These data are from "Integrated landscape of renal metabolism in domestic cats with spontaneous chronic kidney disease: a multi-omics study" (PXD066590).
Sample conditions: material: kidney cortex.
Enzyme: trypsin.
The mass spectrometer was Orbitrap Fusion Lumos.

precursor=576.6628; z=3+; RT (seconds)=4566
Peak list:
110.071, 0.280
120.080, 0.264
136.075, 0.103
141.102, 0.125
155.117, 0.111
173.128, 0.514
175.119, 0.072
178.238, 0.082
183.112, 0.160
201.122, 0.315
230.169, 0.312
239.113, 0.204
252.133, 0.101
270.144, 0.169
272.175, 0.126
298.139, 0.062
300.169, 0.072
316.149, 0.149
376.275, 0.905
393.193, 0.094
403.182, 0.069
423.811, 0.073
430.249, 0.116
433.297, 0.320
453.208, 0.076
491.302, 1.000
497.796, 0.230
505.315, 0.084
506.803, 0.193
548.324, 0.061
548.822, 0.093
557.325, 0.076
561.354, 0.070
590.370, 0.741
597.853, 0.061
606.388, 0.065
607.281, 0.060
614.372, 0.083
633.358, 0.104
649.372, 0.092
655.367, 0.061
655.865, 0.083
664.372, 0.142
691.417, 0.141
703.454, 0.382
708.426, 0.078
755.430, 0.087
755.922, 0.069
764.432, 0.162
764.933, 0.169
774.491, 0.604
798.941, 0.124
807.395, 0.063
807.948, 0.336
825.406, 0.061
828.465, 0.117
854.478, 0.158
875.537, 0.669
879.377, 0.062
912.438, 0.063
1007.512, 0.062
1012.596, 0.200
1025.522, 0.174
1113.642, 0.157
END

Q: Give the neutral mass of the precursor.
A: First m/z − 1.00728, then × 3: 1726.967 Da.

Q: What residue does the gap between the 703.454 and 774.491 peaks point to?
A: Difference 71.037, in line with alanine (A) (residue mass 71.037).

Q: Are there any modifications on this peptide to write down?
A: Yes, report a TMT 6/10/11-plex tag on K14.

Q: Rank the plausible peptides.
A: LSSLDVTHTALVDK(+229.16)
Posterior probability: 99%

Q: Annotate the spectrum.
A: 110.07 imm(H) | 173.13 a2 | 183.11 b2-H2O | 201.12 b2 | 230.17 tag ion | 239.11 internal TH | 270.14 b3-H2O | 298.14 internal SLD-H2O | 316.15 internal SLD | 376.28 y1 | 403.18 internal SSLD | 453.21 internal DVTH | 491.30 y2 | 497.80 y7-H2O^2 | 506.80 y7^2 | 548.32 y8-H2O^2 | 557.33 y8^2 | 590.37 y3 | 597.85 y9-H2O^2 | 655.37 y10-H2O^2 | 655.87 y10-NH3^2 | 664.37 y10^2 | 703.45 y4 | 755.43 y12-H2O^2 | 755.92 y12-NH3^2 | 764.43 y12^2 | 764.93 y12^2+i | 774.49 y5 | 798.94 y13-H2O^2 | 807.95 y13^2 | 875.54 y6 | 1007.51 b10-H2O | 1012.60 y7 | 1025.52 b10 | 1113.64 y8

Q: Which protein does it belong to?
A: Glycine N-acyltransferase-like protein (GLYAT, A0ABI7YFY7), residues 169 to 182.

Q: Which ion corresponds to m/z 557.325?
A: Ion: y8^2. m/z: 557.325. Corresponds to the last 8 residues (THTALVDK), charge 2+.